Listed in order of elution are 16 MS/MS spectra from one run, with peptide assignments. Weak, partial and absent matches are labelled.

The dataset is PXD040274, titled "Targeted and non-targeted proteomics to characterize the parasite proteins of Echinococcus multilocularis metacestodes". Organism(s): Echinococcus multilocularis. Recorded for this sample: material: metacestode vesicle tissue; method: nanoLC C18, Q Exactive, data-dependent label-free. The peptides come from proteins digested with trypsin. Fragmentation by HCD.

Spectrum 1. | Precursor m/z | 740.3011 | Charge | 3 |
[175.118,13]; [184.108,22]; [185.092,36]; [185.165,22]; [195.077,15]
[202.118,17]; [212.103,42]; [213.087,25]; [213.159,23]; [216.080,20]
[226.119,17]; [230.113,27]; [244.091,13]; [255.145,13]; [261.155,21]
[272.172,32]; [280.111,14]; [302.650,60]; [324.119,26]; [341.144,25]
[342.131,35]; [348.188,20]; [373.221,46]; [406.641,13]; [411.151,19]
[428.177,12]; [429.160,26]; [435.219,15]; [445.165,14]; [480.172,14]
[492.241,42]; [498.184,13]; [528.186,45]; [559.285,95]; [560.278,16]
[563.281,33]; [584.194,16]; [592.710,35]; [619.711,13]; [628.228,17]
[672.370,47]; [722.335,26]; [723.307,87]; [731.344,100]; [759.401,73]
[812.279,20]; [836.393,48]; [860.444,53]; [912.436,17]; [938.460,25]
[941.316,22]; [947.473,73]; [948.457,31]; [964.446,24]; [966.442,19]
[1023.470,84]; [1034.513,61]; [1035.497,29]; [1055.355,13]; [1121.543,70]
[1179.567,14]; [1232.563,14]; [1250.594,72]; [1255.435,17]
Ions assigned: y(2) 261.155; y(3) 348.188; y(4) 435.219; y(5) 492.241; y(6) 563.281; y(7) 723.307; y(8) 836.393; y(9) 964.446; y(10) 1035.497; b(3) 445.165; b(6) 812.279; b(6)^2 406.641; b(7) 941.316; b(8) 1055.355; b(8)^2 528.186; b(9)^2 592.710; b(10) 1255.435; b(10)^2 628.228; b(9)-NH3^2 584.194; b(10)-NH3^2 619.711; a(2) 280.111
Possible identities: {"C[Carbamidomethyl]FHHDDENEAQIC[Carbamidomethyl]AGSSNK": "99%"}
Intensity explained: 27% | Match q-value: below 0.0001 | Protein: Glycoprotein Antigen 5 (EmuJ_000184900, A0A087W0J4) | Location: 409-427

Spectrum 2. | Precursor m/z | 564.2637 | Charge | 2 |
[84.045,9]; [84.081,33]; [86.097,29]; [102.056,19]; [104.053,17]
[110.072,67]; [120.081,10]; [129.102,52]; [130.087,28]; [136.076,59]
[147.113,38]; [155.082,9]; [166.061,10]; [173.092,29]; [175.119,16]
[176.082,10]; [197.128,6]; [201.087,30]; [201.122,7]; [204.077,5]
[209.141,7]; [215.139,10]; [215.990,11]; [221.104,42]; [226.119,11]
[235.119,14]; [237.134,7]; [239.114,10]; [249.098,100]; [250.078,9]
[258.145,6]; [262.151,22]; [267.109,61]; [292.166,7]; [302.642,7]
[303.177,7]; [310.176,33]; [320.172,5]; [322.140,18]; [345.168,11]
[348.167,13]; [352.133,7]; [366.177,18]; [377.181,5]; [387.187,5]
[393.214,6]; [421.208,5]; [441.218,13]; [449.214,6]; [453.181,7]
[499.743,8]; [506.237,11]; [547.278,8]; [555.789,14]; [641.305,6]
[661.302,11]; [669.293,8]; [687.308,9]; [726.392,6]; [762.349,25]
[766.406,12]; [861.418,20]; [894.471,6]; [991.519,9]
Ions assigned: y(1) 147.113; y(2) 310.176; y(3) 441.218; y(4)^2 302.642; y(5) 661.302; y(6) 762.349; y(7) 861.418; y(8)^2 499.743; b(2) 267.109; b(3) 366.177; b(6) 687.308; y(1)-H2O 129.102; y(1)-NH3 130.087; y(2)-H2O 292.166; b(2)-H2O 249.098; b(3)-H2O 348.167; b(4)-H2O 449.214; b(5)-H2O 506.237; b(6)-H2O 669.293; a(1) 102.056; a(2) 239.114; internal VT 201.122; internal HV-CO 209.141; internal HV 237.134; internal VTG 258.145; internal TGY 322.140; internal GYM 352.133; internal VTGY 421.208; internal TGYM 453.181; imm E-H2O 84.045; imm K-NH3 84.081; imm M 104.053; imm H 110.072; imm Y 136.076
Possible identities: {"EHVTGYMYK": "99%"}
Intensity explained: 67% | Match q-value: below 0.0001 | Protein: Mitochondrial carrier 2 (EmuJ_000505100, A0A068Y6G6) | Location: 105-113

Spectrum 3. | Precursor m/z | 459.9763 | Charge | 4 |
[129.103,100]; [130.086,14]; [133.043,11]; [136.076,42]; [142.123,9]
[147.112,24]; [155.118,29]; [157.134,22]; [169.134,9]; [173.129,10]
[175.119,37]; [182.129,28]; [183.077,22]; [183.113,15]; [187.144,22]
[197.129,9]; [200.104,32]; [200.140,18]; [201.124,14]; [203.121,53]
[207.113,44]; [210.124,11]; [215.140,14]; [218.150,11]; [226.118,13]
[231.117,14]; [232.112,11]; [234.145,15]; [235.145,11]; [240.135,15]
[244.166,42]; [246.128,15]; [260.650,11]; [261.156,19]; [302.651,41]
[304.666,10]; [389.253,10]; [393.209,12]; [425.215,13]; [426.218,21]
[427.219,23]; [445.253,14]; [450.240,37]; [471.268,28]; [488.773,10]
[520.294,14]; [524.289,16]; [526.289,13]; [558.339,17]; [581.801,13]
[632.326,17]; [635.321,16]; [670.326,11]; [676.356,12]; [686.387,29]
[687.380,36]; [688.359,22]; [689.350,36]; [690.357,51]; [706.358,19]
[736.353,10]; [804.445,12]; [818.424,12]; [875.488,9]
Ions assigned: y(1) 147.112; y(2) 261.156; y(3) 389.253; y(4) 520.294; y(4)^2 260.650; y(5) 635.321; y(6) 706.358; b(2) 200.104; y(1)-H2O 129.103; y(1)-NH3 130.086; b(2)-NH3 183.077; b(6)-NH3 670.326
Possible identities: {"AQMVEKESDLADMKNK": "90%"}
Intensity explained: 22% | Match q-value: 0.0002

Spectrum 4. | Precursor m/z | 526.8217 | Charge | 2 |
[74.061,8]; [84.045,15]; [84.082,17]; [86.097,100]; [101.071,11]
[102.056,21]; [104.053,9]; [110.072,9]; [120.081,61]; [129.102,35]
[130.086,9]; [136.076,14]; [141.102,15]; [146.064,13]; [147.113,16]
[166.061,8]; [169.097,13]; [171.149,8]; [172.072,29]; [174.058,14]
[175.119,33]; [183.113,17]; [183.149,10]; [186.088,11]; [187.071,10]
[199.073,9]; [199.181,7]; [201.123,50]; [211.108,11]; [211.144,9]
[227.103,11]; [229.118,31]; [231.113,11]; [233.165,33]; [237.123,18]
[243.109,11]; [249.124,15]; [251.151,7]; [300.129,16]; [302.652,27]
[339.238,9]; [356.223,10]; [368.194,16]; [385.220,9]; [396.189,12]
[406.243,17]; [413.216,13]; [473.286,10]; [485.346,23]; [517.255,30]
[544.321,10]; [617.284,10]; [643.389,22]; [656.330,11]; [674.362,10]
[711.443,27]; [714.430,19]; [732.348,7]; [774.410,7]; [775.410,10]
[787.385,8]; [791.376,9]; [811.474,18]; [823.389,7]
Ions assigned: y(1) 147.113; y(4) 485.346; y(6) 711.443; y(6)^2 356.223; b(2) 229.118; y(1)-H2O 129.102; y(1)-NH3 130.086; b(2)-H2O 211.108; a(1) 102.056; a(2) 201.123; internal PIK 339.238; imm E-H2O 84.045; imm K-NH3 84.082; imm L/I 86.097
Possible identities: {"EVLPEPIKK": "99%"}
Intensity explained: 34% | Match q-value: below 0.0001 | Protein: UV excision repair protein RAD23 (EmuJ_000444000, A0A068XXQ2) | Location: 81-89
Apparently also in the isolation window: GNAPAGLAQVR (2+), giving b(2) 172.072; y(1) 175.119; b(3) 243.109; y(4) 473.286; y(6) 643.389; y(7) 714.430

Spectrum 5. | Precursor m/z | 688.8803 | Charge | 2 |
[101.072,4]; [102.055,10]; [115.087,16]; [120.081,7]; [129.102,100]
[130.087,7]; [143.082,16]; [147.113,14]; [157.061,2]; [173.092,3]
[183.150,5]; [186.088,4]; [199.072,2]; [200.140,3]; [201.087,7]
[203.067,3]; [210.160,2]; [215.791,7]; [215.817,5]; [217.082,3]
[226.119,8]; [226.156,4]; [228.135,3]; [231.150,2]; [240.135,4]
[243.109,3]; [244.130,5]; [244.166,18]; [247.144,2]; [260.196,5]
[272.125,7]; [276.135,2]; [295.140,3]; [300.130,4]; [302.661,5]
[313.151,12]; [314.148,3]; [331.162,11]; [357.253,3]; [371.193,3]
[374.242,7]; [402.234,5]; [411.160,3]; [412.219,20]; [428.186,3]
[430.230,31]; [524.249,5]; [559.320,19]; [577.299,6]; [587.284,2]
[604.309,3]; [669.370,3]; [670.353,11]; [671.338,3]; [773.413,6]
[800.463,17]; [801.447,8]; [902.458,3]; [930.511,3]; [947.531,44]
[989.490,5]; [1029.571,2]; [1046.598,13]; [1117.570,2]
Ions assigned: y(1) 147.113; y(2) 260.196; y(3) 374.242; y(5) 559.320; y(7) 800.463; y(8) 947.531; y(9) 1046.598; b(2) 203.067; b(3) 331.162; b(4) 430.230; b(5) 577.299; b(10) 1117.570; y(1)-H2O 129.102; y(1)-NH3 130.087; y(6)-NH3 670.353; y(8)-NH3 930.511; y(9)-NH3 1029.571; b(3)-H2O 313.151; b(4)-H2O 412.219; a(4) 402.234; internal QG 186.088; internal NI-CO 200.140; internal NI 228.135; internal QN 243.109; internal DK 244.130; internal VF 247.144; internal GQN 300.130; internal QGQ 314.148; internal QGQN 428.186; imm Q 101.072; imm F 120.081
Possible identities: {"SDKVFLQGQNIK": "99%"}
Intensity explained: 67% | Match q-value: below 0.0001 | Protein: NADH cytochrome b5 reductase 3 (EmuJ_000865900, A0A068YCN9) | Location: 62-73

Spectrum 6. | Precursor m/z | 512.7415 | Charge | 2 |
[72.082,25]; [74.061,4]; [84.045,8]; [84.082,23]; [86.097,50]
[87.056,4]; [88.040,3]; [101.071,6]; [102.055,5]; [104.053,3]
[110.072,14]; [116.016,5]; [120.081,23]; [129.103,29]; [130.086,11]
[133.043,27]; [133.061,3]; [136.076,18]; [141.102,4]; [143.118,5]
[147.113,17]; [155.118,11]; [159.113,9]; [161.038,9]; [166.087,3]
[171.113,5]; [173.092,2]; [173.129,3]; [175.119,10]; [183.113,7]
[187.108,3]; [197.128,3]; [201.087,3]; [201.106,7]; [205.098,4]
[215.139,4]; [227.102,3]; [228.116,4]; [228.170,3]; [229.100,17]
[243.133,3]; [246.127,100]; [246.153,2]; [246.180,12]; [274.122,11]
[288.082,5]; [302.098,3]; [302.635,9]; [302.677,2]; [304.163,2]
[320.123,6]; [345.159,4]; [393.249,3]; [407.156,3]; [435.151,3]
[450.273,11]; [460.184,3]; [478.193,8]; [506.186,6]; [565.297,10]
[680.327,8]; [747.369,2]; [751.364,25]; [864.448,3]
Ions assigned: y(1) 147.113; y(2) 246.180; y(3) 393.249; y(4) 450.273; y(5) 565.297; y(6) 680.327; y(7) 751.364; y(8) 864.448; b(2) 274.122; b(3) 345.159; b(4) 460.184; y(1)-H2O 129.103; y(1)-NH3 130.086; y(2)-H2O 228.170; a(1) 133.043; a(2) 246.127; internal GF 205.098; internal DDG 288.082; internal ADD 302.098; internal GFV 304.163; internal DGF 320.123; internal DDGF 435.151; imm V 72.082; imm K-NH3 84.082; imm L/I 86.097; imm D 88.040; imm F 120.081
Possible identities: {"C[Carbamidomethyl]LADDGFVK": "99%"}
Intensity explained: 66% | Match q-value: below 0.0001 | Protein: LIM and senescent cell antigen containing (EmuJ_000195700, A0A087W0K2) | Location: 135-143

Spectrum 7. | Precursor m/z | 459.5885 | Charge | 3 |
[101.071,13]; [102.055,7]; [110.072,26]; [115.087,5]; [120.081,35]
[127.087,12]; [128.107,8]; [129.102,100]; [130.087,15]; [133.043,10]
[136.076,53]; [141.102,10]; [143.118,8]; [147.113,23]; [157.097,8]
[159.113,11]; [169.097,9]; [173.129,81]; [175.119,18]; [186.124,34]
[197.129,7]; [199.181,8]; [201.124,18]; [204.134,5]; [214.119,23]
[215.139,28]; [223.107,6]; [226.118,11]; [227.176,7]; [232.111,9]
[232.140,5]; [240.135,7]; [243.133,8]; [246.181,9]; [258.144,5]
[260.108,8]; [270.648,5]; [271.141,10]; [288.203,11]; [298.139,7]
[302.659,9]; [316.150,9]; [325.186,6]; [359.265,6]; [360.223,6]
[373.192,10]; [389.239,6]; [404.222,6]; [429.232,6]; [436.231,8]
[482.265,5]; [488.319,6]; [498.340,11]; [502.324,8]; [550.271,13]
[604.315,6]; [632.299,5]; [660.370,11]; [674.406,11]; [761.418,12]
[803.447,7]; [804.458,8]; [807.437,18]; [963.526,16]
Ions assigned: y(1) 147.113; y(2) 204.134; y(4) 360.223; y(5) 488.319; y(7) 660.370; y(8) 807.437; y(8)^2 404.222; y(10) 963.526; y(10)^2 482.265; b(2) 201.124; y(1)-H2O 129.102; y(1)-NH3 130.087; y(2)-H2O 186.124; b(3)-NH3 298.139; a(2) 173.129; internal GVG 214.119; internal NVG 271.141; imm F 120.081
Possible identities: {"TVNVGVFGDKGVGK": "99%"}
Intensity explained: 47% | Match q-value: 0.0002 | Protein: Ras protein RABF2b (EmuJ_001004250, A0A068YG74) | Location: 6-19

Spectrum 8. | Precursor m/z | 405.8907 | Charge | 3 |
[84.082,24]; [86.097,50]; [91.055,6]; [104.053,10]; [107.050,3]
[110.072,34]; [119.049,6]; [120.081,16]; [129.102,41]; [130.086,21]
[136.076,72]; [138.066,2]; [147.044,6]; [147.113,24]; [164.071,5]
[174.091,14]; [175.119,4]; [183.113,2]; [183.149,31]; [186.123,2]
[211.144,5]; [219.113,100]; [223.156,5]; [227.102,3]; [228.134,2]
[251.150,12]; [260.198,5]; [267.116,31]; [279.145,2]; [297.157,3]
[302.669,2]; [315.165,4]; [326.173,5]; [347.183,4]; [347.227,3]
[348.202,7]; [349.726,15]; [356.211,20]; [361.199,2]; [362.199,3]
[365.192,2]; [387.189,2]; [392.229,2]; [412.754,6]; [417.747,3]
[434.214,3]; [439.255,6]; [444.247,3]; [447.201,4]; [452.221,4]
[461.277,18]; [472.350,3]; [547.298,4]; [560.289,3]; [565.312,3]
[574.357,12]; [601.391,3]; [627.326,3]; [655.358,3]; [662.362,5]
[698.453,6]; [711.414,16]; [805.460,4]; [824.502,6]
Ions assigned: y(1) 147.113; y(2) 260.198; y(3) 347.227; y(4) 461.277; y(5) 574.357; y(6) 711.414; y(6)^2 356.211; y(7) 824.502; y(7)^2 412.754; y(1)-H2O 129.102; y(1)-NH3 130.086; y(4)-NH3 444.247; a(2) 267.116; internal PL-CO 183.149; internal PL 211.144; internal LH-CO 223.156; internal LN 228.134; internal LH 251.150; internal LNS-H2O 297.157; internal LNS 315.165; internal PLH 348.202; internal HLN 365.192; internal PLHLNS 662.362; imm K-NH3 84.082; imm L/I 86.097; imm M 104.053; imm H 110.072; imm Y 136.076
Possible identities: {"YMPLHLNSLK": "99%"}
Intensity explained: 65% | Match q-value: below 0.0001 | Protein: Retinol dehydrogenase 11 (EmuJ_000422100, A0A068Y493) | Location: 114-123

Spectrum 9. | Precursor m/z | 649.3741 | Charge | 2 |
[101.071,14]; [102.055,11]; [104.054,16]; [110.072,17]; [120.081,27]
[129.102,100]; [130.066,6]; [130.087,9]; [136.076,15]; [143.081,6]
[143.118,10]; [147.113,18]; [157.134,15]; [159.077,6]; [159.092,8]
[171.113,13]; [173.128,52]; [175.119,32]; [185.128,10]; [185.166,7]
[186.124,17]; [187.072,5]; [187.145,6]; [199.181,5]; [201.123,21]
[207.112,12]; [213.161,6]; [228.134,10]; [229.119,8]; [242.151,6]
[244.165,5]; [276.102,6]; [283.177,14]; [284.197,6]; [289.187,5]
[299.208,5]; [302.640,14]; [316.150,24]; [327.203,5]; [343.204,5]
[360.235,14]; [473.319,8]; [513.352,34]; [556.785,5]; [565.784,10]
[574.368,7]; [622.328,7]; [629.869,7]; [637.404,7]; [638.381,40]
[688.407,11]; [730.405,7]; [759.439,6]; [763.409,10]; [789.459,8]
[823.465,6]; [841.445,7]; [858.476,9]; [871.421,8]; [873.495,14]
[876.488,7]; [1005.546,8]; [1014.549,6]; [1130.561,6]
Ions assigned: y(1) 147.113; y(3) 289.187; y(7) 730.405; y(8) 858.476; y(10) 1014.549; b(2) 171.113; b(3) 284.197; y(1)-H2O 129.102; y(1)-NH3 130.087; y(2)-NH3 201.123; y(8)-NH3 841.445; a(2) 143.118; imm Q 101.071; imm E 102.055
Possible identities: {"IGLGVQAQIEAAK": "90%"}
Intensity explained: 28% | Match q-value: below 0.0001 | Protein: Ribosomal protein L3 (EmuJ_000700700, A0A068Y4R5) | Location: 287-299

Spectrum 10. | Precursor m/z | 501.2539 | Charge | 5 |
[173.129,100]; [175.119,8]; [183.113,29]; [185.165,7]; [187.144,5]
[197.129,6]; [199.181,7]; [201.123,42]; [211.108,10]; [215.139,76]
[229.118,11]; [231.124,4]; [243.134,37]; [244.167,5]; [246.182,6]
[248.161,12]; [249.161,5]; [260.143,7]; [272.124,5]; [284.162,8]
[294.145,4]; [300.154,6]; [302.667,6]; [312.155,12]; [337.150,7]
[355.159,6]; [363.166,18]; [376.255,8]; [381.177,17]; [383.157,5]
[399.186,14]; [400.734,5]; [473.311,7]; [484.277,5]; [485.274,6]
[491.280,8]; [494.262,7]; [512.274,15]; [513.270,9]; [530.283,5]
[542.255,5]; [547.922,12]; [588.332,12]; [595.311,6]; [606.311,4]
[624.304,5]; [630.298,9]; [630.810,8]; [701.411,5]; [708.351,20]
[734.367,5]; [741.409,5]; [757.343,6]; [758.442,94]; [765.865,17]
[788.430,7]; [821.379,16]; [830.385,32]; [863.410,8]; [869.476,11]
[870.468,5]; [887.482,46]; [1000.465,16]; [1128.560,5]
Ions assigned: y(2) 248.161; y(3) 376.255; y(4) 491.280; y(5) 606.311; y(6) 734.367; y(7) 863.410; y(8) 1000.465; y(9) 1128.560; y(12)^2 708.351; y(13)^2 765.865; y(14)^2 830.385; b(2) 229.118; b(5) 530.283; y(14)-H2O^2 821.379; b(2)-H2O 211.108; b(3)-H2O 312.155; b(4)-H2O 399.186; b(5)-H2O 512.274; a(2) 201.123; internal DGV 272.124
Possible identities: {"EVTSLITVEDGVMKHEQDDKTK": "99%"}
Intensity explained: 29% | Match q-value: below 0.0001 | Protein: FABP1 (EmuJ_000550000, A0A068Y4R3) | Location: 80-101

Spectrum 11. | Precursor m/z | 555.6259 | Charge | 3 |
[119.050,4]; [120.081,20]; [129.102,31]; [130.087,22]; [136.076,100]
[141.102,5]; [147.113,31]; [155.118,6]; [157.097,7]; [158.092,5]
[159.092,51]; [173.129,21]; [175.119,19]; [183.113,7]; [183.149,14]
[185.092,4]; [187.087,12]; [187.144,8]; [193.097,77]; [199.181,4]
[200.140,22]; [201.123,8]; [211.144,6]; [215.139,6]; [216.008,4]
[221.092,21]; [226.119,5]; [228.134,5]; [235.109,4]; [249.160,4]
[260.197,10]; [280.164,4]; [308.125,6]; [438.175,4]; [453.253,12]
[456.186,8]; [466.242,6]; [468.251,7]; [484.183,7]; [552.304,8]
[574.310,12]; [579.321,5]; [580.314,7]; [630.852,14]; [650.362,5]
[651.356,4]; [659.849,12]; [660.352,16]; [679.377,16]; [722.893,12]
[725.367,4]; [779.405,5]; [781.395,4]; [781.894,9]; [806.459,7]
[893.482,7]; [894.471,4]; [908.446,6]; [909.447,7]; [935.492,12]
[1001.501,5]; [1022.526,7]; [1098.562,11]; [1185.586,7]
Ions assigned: y(1) 147.113; y(2) 260.197; y(4) 552.304; y(9)^2 574.310; y(10)^2 630.852; y(11)^2 679.377; y(11)^3 453.253; y(12)^2 722.893; b(2) 221.092; b(3) 308.125; y(1)-H2O 129.102; y(1)-NH3 130.087; a(2) 193.097; internal SP-CO 157.097; internal PL-CO 183.149; internal SP 185.092; internal LN-CO 200.140; internal PL 211.144; internal LN 228.134; imm Y 136.076
Possible identities: {"GYSPLNRPLDEYIK": "99%"}
Intensity explained: 53% | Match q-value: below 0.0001 | Protein: Dyskeratosis congenita 1 dyskerin (EmuJ_000063500, A0A087VX70) | Location: 62-75

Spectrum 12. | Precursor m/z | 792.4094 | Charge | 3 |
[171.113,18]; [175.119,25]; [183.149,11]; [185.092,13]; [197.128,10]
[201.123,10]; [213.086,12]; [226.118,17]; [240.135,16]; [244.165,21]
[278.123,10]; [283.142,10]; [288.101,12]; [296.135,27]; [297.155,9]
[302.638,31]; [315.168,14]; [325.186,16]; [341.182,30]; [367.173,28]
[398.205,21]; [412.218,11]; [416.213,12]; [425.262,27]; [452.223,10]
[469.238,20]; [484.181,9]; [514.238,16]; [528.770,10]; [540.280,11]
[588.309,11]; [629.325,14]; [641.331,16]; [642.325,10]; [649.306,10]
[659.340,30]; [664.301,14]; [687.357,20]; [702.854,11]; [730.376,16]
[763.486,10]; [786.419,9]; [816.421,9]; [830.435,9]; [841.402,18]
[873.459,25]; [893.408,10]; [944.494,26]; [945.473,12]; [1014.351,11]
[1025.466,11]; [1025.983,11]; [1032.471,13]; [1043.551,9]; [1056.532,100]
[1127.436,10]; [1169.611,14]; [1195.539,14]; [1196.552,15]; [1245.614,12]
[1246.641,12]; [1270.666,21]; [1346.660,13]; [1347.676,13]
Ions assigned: y(6) 659.340; y(7) 730.376; b(3) 296.135; b(4) 367.173; b(5) 514.238; b(6) 642.325; b(12)^2 629.325; b(13)^2 702.854; y(6)-H2O 641.331; y(8)-NH3 841.402; b(3)-H2O 278.123; p-H2O^3 786.419
Possible identities: {"SAHAFKPSVGQFFIQAPDKQTA": "90%"}
Intensity explained: 20% | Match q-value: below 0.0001 | Protein: Eukaryotic translation initiation factor 3 subunit K (EmuJ_000532000, A0A068Y4E3) | Location: 223-244

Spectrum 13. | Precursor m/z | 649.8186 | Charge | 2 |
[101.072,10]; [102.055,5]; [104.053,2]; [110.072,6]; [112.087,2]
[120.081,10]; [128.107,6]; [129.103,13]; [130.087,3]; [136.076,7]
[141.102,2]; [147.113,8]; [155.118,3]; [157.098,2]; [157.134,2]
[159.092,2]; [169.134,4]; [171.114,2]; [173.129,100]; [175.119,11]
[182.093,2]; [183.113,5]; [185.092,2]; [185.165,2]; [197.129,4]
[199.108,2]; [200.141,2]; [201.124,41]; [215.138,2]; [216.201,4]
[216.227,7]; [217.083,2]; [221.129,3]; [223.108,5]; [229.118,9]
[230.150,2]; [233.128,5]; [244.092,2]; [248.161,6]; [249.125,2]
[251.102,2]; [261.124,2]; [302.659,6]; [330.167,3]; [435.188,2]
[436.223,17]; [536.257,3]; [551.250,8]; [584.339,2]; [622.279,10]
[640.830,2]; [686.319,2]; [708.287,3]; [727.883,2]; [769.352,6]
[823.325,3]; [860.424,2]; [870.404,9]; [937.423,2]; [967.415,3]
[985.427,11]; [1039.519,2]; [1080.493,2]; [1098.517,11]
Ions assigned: y(1) 147.113; y(2) 248.161; y(4) 436.223; y(5) 551.250; y(7) 769.352; y(8) 870.404; y(9) 985.427; y(10) 1098.517; b(2) 201.124; y(1)-H2O 129.103; y(1)-NH3 130.087; y(2)-H2O 230.150; y(9)-H2O 967.415; b(2)-H2O 183.113; a(2) 173.129; internal DT 217.083; internal TF-CO 221.129; internal LD 229.118; internal ADG 244.092; internal TF 249.125; internal LDT 330.167; internal DTFA 435.188; imm M 104.053; imm F 120.081
Possible identities: {"TVLDTFADGMTK": "99%"}
Intensity explained: 66% | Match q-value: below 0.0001 | Protein: Protein F37C4.5 (A0A068YA85) | Location: 492-503

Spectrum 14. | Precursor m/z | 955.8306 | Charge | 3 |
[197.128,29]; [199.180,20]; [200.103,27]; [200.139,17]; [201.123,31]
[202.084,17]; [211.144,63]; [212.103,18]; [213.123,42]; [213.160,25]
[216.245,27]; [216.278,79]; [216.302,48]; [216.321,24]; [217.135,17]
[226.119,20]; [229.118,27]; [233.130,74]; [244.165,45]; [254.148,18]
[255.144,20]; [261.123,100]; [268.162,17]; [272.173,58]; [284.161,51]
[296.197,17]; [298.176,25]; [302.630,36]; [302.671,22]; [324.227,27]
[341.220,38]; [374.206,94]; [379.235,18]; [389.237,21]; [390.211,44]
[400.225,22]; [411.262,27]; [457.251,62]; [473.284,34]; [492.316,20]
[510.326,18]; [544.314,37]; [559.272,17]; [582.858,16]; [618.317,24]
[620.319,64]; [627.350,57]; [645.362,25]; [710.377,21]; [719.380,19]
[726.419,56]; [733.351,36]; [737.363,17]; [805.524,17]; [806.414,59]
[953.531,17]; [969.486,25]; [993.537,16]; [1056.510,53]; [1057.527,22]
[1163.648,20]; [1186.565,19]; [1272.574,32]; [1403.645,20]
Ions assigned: y(2) 272.173; y(3) 400.225; y(4) 457.251; y(5) 620.319; y(6) 719.380; y(7) 806.414; y(8) 969.486; y(9) 1056.510; y(11) 1272.574; y(12) 1403.645; b(3) 284.161; b(5) 510.326; y(2)-NH3 255.144; b(4)-H2O 379.235; b(5)-H2O 492.316; internal LPS 298.176; internal PLL 324.227; internal LLPS 411.262
Possible identities: {"SVPLLPSLLAASAELMSESYSVYGQPR": "90%"}
Intensity explained: 29% | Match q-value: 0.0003 | Protein: Autophagy protein 11 (EmuJ_001124400, A0A068YJN3) | Location: 203-229

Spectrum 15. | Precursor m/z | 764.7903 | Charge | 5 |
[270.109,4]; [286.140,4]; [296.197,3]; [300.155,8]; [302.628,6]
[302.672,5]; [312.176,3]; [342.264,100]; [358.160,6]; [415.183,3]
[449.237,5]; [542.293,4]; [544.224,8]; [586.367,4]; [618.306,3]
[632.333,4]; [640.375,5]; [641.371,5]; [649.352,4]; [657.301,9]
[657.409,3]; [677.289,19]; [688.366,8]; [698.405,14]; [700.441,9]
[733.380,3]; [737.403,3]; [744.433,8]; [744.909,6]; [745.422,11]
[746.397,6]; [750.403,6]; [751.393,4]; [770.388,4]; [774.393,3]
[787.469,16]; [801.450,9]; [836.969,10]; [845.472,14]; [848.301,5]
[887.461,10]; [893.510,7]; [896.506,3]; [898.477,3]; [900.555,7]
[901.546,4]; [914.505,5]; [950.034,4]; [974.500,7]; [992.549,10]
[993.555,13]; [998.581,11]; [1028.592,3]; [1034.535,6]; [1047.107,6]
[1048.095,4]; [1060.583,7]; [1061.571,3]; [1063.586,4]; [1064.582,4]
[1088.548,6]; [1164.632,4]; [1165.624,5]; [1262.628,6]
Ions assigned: y(2) 312.176; y(3) 449.237; y(5) 649.352; y(6) 750.403; y(7) 887.461; y(8) 1034.535; y(10) 1262.628; y(11)^2 688.366; y(12)^2 744.909; y(13)^2 801.450; y(14)^2 836.969; y(15)^2 893.510; y(17)^2 998.581; y(18)^2 1047.107; y(18)^3 698.405; y(27)^3 974.500; b(3) 300.155; b(5) 544.224; b(6) 657.301; b(7) 770.388; y(5)-NH3 632.333; y(6)-NH3 733.380; internal PDG 270.109; internal IED 358.160
Possible identities: {"DAIEDLIENDPDGAGDSPPILALLIDLFHTSLHHR": "99%"}
Intensity explained: 33% | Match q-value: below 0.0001 | Protein: Protein farnesyltransferase/geranylgeranyltransferase type-1 subunit alpha (A0A068Y2V5) | Location: 276-310
Apparently also in the isolation window: KGDQLGFVENFC[Carbamidomethyl]LSGAAAVIAK (3+), giving b(5) 542.293; y(9) 787.469; y(10) 900.555; y(11) 1060.583

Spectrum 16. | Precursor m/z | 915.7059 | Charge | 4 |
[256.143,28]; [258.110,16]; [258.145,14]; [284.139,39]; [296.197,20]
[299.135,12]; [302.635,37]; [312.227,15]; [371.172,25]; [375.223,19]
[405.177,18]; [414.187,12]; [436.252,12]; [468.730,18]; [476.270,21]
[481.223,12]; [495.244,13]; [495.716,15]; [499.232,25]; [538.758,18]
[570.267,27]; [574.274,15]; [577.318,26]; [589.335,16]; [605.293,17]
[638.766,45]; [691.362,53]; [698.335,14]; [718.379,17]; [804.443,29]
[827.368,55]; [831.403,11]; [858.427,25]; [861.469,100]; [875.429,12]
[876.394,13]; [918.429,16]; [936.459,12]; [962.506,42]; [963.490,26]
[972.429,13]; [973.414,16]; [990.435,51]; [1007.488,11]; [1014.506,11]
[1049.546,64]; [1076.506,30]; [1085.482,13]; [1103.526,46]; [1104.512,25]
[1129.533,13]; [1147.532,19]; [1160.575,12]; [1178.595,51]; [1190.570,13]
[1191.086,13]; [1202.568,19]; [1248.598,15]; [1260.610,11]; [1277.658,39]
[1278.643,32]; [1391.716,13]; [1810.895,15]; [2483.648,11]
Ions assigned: y(3) 375.223; y(4) 476.270; y(5) 577.318; y(6) 691.362; y(7) 804.443; y(8) 861.469; y(9) 962.506; y(10) 1049.546; y(11) 1178.595; y(12) 1277.658; y(17) 1810.895; b(5) 589.335; b(6) 718.379; b(8) 936.459; b(9) 1007.488; y(2)-H2O 258.145; y(11)-H2O 1160.575; b(3)-H2O 296.197; b(7)-H2O 831.403; b(8)-H2O 918.429; b(10)-H2O 1076.506; b(11)-H2O 1147.532; internal QE 258.110; internal FQE 405.177
Possible identities: {"ITVFQEMSASAVPW[Oxidation]SQAGAEYIVESTGINTTVEK": "75%", "ITVFQEMSASAVP[Oxidation]WSQAGAEYIVESTGINTTVEK": "10%"}
Protein: Glyceraldehyde-3-phosphate dehydrogenase (Q27652) | Location: 73-106